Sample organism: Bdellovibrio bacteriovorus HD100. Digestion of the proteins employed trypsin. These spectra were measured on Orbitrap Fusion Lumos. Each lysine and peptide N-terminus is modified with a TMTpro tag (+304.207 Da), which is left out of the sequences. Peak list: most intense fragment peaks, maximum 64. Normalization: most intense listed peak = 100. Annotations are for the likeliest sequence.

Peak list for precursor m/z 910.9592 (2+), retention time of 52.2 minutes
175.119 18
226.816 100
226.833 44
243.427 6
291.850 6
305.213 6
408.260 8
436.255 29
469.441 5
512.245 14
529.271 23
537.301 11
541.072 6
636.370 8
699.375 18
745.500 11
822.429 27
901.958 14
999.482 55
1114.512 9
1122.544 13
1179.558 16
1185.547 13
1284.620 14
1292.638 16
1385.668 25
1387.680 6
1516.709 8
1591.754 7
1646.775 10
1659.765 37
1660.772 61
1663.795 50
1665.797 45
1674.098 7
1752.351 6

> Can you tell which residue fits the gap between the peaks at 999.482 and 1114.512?
The gap equals 115.030 and corresponds to aspartate (D), which has a residue mass of 115.027.

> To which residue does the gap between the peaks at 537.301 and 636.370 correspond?
Observed difference: 99.069. Matching residue: valine (V). Residue mass: 99.068.

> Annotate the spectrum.
y1 +R = 175.12, y5 = 529.27, y7 +GI = 699.38, y10 +NGE = 999.48, y11 +D = 1114.51, y12 +A = 1185.55, y13 +V = 1284.62, y14 +T = 1385.67, b1 +M = 436.26, b2 +T = 537.30, b3 +V = 636.37, b5 +AD = 822.43, b8 +NGE = 1122.54, b9 +G = 1179.56, b10 +I = 1292.64, b14 = 1646.78, y5-NH3 = 512.25, a1 = 408.26, p-H2O++ = 901.96, intact tag = 305.21

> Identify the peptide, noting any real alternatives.
- MTVADNGEGIPAADR 0.99